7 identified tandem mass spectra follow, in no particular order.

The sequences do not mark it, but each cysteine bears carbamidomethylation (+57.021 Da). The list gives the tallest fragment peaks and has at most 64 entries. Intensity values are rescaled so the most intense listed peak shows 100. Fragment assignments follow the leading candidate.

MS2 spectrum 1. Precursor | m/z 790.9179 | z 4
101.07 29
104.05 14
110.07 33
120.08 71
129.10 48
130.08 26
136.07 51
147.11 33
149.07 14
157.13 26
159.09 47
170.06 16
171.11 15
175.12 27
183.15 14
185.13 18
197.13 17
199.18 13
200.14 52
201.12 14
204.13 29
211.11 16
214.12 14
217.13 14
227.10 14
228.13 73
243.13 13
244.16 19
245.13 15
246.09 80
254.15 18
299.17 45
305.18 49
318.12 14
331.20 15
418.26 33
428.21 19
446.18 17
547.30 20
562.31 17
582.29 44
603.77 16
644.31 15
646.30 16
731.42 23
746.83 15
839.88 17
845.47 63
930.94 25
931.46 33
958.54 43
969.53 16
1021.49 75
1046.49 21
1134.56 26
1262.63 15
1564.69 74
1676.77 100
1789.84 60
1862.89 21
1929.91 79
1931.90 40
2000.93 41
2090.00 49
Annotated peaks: y1 (147.11) | y2 (204.13) | y3 (305.18) | y4 (418.26) | y5 (547.30) | y7 (731.42) | y8 (845.47) | y9 (958.54) | b2 (246.09) | b13(2+) (746.83) | b15 (1676.77) | b16 (1789.84) | b17(2+) (930.94) | b20 (2090.00) | y1-18 (129.10) | y1-17 (130.08) | y4-17(2+) (201.12) | b18-18 (1929.91) | b19-18 (2000.93) | internal-AI-28 (157.13) | internal-AI (185.13) | internal-PV (197.13) | internal-NI-28 (200.14) | internal-NI (228.13) | internal-LE (243.13) | internal-LNA (299.17) | internal-NALE (428.21) | imm Q (101.07) | imm M (104.05) | imm H (110.07) | imm F (120.08)
Best candidate: MNIPVFHDDQHGTAIIASAALLNALEITGK
Estimated probability: 90%
Alternative assignments: none in contention

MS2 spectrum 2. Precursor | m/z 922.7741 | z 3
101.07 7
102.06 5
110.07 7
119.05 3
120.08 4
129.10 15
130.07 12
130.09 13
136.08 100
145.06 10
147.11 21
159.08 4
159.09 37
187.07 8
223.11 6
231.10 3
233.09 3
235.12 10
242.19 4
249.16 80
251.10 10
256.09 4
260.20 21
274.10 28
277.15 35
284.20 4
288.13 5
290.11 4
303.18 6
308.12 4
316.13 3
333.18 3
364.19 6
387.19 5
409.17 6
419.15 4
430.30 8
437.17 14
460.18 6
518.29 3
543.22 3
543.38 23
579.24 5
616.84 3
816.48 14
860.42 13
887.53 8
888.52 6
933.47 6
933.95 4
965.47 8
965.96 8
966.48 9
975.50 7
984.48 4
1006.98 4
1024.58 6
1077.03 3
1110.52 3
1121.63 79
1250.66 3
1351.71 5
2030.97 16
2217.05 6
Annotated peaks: y1 (147.11) | y2 (260.20) | y4 (430.30) | y5 (543.38) | y8 (816.48) | y9 (887.53) | y10 (1024.58) | y11 (1121.63) | y12 (1250.66) | y13 (1351.71) | y18(2+) (965.47) | y19 (2030.97) | y20 (2217.05) | b2 (277.15) | b3 (364.19) | y1-18 (129.10) | y1-17 (130.09) | y2-18 (242.19) | y12-18(2+) (616.84) | y18-64(2+) (933.47) | y19-18(2+) (1006.98) | a2 (249.16) | internal-SG (145.06) | internal-TG (159.08) | internal-GE (187.07) | internal-YS-28 (223.11) | internal-TE (231.10) | internal-YS-18 (233.09) | internal-PH (235.12) | internal-YS (251.10) | internal-SGE-18 (256.09) | internal-SGE (274.10) | internal-LGI (284.20) | internal-WT (288.13) | internal-YSG-18 (290.11) | internal-YSG (308.12) | internal-EW (316.13) | internal-GTDL (387.19) | internal-YSGE (437.17) | internal-SGEW (460.18) | imm E (102.06) | imm H (110.07) | imm Y (136.08) | imm W (159.09)
Best candidate: IYSGEWTGTM(+15.99)CLTEPHAGTDLGIIK
Estimated probability: 99%
Alternative assignments: none in contention

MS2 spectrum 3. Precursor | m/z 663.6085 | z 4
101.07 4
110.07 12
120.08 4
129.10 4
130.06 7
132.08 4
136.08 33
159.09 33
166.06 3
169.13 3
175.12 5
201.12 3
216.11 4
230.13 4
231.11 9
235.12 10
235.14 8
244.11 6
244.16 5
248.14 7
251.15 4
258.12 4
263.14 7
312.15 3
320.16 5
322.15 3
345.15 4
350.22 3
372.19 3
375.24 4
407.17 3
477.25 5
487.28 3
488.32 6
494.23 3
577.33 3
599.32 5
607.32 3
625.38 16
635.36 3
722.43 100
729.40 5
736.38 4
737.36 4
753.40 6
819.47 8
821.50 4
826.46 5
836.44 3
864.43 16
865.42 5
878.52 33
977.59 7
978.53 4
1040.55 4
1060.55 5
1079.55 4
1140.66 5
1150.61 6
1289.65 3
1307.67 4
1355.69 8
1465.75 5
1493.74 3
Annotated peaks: y1 (175.12) | y3 (375.24) | y4 (488.32) | y5 (625.38) | y6 (722.43) | y7 (821.50) | y8 (878.52) | y9 (977.59) | y10 (1140.66) | b2-18 (258.12) | b3-17 (372.19) | b5-18 (599.32) | b6-18 (736.38) | b6-17 (737.36) | b7-18 (864.43) | b7-17 (865.42) | b9-17 (1079.55) | b12-18 (1307.67) | b13-18 (1493.74) | a1 (101.07) | a2 (248.14) | internal-TV (201.12) | internal-GW-28 (216.11) | internal-PH (235.12) | internal-YV-28 (235.14) | internal-GW (244.11) | internal-HL (251.15) | internal-YV (263.14) | internal-YVG (320.16) | internal-TGW (345.15) | internal-GWY (407.17) | internal-LDHQ (494.23) | imm H (110.07) | imm F (120.08) | imm Y (136.08) | imm W (159.09)
Best candidate: QFILDHQITATGWYVGVPHLTVR
Estimated probability: 90%
Alternative assignments: none in contention

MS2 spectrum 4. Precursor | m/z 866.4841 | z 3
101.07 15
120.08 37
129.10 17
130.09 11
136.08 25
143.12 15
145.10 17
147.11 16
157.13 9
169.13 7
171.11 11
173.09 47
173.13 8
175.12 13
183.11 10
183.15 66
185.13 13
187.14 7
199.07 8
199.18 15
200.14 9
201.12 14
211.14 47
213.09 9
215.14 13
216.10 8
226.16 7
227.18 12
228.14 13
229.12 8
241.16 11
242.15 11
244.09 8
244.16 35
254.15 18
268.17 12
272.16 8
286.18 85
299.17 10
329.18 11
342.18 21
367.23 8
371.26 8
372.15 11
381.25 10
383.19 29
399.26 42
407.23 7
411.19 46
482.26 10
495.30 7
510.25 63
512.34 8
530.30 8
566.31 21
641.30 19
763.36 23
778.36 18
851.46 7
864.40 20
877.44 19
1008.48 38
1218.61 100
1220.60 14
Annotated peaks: y1 (147.11) | y2 (244.16) | y3 (407.23) | y6 (778.36) | b2 (173.09) | b3 (286.18) | b4 (399.26) | b5 (512.34) | y1-18 (129.10) | y1-17 (130.09) | y2-18 (226.16) | b3-18 (268.17) | b4-18 (381.25) | a2 (145.10) | a4 (371.26) | internal-IQG (299.17) | internal-NEQ (372.15) | imm Q (101.07) | imm Y (136.08)
Best candidate: TAILIQGLQALNIPIM(+15.99)INEQYPK
Estimated probability: 90%
Alternative assignments: none in contention

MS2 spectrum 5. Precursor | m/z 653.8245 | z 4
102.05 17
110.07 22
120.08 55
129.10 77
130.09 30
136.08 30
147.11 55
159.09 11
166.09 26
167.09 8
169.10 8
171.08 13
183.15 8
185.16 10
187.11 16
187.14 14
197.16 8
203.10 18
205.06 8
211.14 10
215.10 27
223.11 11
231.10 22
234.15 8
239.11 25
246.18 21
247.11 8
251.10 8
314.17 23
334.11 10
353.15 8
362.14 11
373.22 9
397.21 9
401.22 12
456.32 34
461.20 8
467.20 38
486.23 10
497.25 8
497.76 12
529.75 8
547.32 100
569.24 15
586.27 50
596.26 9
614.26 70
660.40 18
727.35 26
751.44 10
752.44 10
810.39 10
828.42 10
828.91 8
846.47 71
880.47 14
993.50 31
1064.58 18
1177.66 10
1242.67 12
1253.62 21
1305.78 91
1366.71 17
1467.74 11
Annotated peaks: y1 (147.11) | y2 (246.18) | y4 (456.32) | y7 (751.44) | y11 (1253.62) | y12 (1366.71) | y15(2+) (828.42) | b2 (239.11) | b3 (353.15) | b4 (467.20) | b5 (614.26) | b6 (727.35) | b9(2+) (529.75) | y1-18 (129.10) | y1-17 (130.09) | b7-18 (810.39) | a5 (586.27) | imm E (102.05) | imm H (110.07) | imm F (120.08)
Best candidate: THNNFITETSTLNDCIGHTPLVK
Estimated probability: 99%
Alternative assignments: none in contention

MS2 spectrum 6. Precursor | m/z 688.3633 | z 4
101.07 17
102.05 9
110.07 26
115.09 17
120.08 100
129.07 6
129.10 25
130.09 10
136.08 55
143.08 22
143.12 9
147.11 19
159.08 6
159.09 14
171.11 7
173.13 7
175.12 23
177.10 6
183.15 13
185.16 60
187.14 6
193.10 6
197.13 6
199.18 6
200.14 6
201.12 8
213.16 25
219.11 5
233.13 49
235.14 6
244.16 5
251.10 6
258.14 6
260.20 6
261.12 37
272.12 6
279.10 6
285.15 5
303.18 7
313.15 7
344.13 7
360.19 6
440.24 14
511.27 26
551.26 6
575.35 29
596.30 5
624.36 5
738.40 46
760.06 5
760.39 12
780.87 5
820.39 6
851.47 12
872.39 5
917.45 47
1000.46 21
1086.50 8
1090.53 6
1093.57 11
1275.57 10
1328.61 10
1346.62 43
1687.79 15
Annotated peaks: y1 (175.12) | y2 (303.18) | y3 (440.24) | y4 (511.27) | y5 (624.36) | y6 (738.40) | y9 (1093.57) | y20(3+) (760.06) | b2 (213.16) | a2 (185.16) | internal-AVN (285.15) | internal-PYV (360.19) | imm Q (101.07) | imm E (102.05) | imm H (110.07) | imm Y (136.08) | y20(3+)+i (760.39)
Best candidate: VIPYVDTLDRADEAVNQINLAHQR
Estimated probability: 90%
Alternative assignments: none in contention

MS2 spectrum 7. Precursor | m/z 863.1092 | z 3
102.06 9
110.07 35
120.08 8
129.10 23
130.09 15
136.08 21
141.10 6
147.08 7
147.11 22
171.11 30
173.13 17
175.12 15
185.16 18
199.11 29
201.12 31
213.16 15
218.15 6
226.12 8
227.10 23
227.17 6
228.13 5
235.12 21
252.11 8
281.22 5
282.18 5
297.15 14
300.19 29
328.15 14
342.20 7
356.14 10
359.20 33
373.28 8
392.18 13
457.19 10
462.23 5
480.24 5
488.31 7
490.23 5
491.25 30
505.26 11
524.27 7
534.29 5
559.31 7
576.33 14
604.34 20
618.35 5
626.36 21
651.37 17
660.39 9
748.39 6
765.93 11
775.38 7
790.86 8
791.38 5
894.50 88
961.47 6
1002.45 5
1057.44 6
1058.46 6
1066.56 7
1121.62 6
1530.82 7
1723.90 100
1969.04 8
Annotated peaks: y1 (147.11) | y2 (218.15) | y6 (660.39) | y8 (894.50) | y10 (1121.62) | y15(2+) (765.93) | b2 (199.11) | b3 (328.15) | b4 (457.19) | b9 (1057.44) | b15(2+) (790.86) | y1-18 (129.10) | y1-17 (130.09) | y2-17 (201.12) | a2 (171.11) | internal-PAG (226.12) | internal-PAGA (297.15) | internal-PEE (356.14) | imm E (102.06) | imm H (110.07) | imm Y (136.08)
Best candidate: TPEEYSVNHPAGAINIPHSELLAK
Estimated probability: 90%
Alternative assignments: none in contention

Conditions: Proteolytic enzyme: trypsin. Instrument: Q Exactive. The peak lists were processed by MaxQuant, which moves fragments of known charge to their 1+ m/z.